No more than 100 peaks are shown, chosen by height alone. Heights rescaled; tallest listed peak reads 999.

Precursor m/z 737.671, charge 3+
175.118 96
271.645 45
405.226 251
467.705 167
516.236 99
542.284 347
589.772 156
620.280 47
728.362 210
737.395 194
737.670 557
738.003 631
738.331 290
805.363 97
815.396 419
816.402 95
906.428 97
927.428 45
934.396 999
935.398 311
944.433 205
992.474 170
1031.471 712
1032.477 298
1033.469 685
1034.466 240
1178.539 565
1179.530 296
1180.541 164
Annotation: 175.118: y1+; 405.226: y3+; 542.284: y4+; 271.645: y4++; 728.362: y5+; 815.396: y6+; 944.433: y7+; 1031.471: y8+; 516.236: y8++; 1178.539: y9+; 589.772: y9++; 927.428: y15++; 620.280: b5+; 805.363: b7+; 934.396: b8+; 467.705: b8++; 1033.469: b9+; 737.670: precursor+++; 738.003: precursor+++ isotope; 816.402: y6+ isotope; 935.398: b8+ isotope; 1032.477: y8+ isotope; 1034.466: b9+ isotope
Peptide candidates:
#1 NSRFDQGEVFSESWHMVR 99%
Modified residues: none; Elemental formula: C96H139N29O30S; Matched intensity: 86%; Bonds covered: 12 of 17; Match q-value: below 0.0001; Protein match: Tim44-like domain-containing protein (PP_5353, Q88C30); Measured neutral mass: 2209.991 Da

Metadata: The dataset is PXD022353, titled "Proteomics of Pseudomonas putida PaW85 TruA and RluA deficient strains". The biological material was derived from Pseudomonas putida KT2440. The sample: strain: PaW85 (KT2440 isogenic); material: whole cells; genotype: rluA deletion; medium: M9 glucose + casamino acids; time: mid-log phase. The protease here was trypsin. The measurements were made on LTQ Orbitrap XL.